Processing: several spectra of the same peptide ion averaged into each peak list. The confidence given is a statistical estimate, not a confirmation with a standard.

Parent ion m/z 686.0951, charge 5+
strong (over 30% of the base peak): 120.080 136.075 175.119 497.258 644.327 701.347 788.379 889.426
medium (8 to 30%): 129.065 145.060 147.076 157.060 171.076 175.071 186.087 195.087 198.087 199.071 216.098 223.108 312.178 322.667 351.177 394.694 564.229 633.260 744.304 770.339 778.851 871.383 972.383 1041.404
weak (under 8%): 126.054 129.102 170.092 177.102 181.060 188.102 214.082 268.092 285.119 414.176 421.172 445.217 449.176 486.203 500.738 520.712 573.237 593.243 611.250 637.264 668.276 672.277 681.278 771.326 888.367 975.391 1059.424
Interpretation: QSSYGQHGSGSSQSSGYGQHGSNSGQTSGFGQHR
Confidence: 0.90
Mods: none
Chemical formula: C137H200N50O55
Monoisotopic mass: 3425.4390 Da
From protein: Filaggrin-2 (FLG2, Q5D862)
Residues: 1073-1106
Taxon: Homo sapiens
Interpreted peaks: 120.080 immonium F, 136.075 immonium Y, 145.060 internal GS, 147.076 internal SS-28, 157.060 internal SS-18, 175.071 internal SS, 175.119 y1, 186.087 internal GQ, 188.102 a2, 195.087 internal HG, 198.087 b2-18, 199.071 b2-17, 216.098 b2, 285.119 b3-18, 312.178 y2, 322.667 y5^2+, 351.177 y6^2+, 394.694 y7^2+, 414.176 b8-18^2+, 445.217 y8^2+, 486.203 b10-18^2+, 497.258 y4, 573.237 b12-18^2+, 633.260 b6-18, 637.264 b13-18^2+, 644.327 y5, 701.347 y6, 778.851 y15^2+, 788.379 y7, 871.383 y17^2+, 889.426 y8, 972.383 b10-17

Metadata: The biological material was derived from Homo sapiens. Spectra were acquired by HCD fragmentation.